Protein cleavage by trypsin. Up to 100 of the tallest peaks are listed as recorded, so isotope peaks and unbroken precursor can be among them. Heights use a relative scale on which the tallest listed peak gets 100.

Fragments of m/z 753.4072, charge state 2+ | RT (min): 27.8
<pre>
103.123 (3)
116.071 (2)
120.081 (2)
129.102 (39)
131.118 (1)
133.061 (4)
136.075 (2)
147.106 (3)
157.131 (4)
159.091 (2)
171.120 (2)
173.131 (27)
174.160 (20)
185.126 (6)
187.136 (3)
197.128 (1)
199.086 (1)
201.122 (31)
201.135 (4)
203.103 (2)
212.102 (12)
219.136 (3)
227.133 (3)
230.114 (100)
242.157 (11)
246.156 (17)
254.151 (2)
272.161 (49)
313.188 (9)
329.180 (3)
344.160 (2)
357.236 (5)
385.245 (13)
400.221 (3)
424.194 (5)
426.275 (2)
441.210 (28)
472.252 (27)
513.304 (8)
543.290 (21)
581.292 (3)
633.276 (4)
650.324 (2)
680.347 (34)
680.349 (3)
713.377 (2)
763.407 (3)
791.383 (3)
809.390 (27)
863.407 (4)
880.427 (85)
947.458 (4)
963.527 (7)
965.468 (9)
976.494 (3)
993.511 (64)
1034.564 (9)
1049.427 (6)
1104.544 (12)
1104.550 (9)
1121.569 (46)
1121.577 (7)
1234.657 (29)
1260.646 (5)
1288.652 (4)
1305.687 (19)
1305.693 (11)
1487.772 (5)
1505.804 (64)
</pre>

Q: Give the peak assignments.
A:
ion	m/z
y2	246.156
y4	472.252
y5	543.290
y6	680.347
y7	809.390
y8	880.427
y9	993.511
y10	1121.569
y11	1234.657
y12	1305.693
b2	201.122
b3	272.161
b4	385.245
b5	513.304
b9	963.527
b10	1034.564
y7-H2O	791.383
y8-NH3	863.407
y9-NH3	976.494
y10-NH3	1104.544
b3-H2O	254.151
a2	173.131
parent	1505.804
int ALQ	313.188
int LALQ	426.275

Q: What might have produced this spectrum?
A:
  SLALQIAEHAPEAR: 0.99

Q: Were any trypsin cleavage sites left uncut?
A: Zero.

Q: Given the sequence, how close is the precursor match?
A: m/z calculated: 753.4072. Resulting error: 0.0 ppm.

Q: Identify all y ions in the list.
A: y2, y4, y5, y6, y7, y8, y9, y10, y11 and y12.

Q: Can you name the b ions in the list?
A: b2, b3, b4, b5, b9 and b10.